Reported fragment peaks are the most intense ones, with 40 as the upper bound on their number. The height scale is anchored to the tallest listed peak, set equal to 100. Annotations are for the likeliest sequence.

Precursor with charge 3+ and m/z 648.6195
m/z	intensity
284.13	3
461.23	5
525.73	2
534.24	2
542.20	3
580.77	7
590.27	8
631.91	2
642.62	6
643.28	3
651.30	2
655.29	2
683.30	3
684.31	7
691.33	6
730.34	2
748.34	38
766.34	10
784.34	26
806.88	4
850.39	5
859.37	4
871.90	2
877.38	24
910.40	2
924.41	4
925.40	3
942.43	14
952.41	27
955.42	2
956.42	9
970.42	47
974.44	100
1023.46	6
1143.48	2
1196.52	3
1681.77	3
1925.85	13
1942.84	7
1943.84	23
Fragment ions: 461.23 [y5]; 590.27 [y6]; 691.33 [y7]; 748.34 [y8]; 877.38 [y9]; 974.44 [y10]; 580.77 [y11 2+]; 806.88 [y15 2+]; 850.39 [y16 2+]; 683.30 [b6]; 784.34 [b7]; 970.42 [b8]; 534.24 [b9 2+]; 1196.52 [b10]; 730.34 [y8-H2O]; 859.37 [y9-H2O]; 956.42 [y10-H2O]; 1143.48 [y11-NH3]; 1681.77 [y16-H2O]; 766.34 [b7-H2O]; 952.41 [b8-H2O]; 942.43 [a8]; 642.62 [precursor-H2O 3+]; 1943.84 [precursor]
Rank 1: DESTHLTWPEGTEGAADK, probability 0.99
Molecular formula: C82H122N22O33
Theoretical neutral mass: 1942.8545 Da
Mass error: -9.1 ppm
Cleavages seen: 10 of 17
Protein: Elongation factor Tu (PDIGIT_LOCUS14500, A0A9W4UT17)
Position in protein: 376-393
Measured neutral mass: 1942.837 Da
Residues whose order the peaks leave open: D1-E2, T4-L6, G14-K18

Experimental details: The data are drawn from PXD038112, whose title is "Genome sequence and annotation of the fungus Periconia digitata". This one is from Periconia digitata. Sample details: strain: Y3 (CNCM I-4278); material: mycelium. Digestion enzyme: trypsin. The instrument was timsTOF Pro.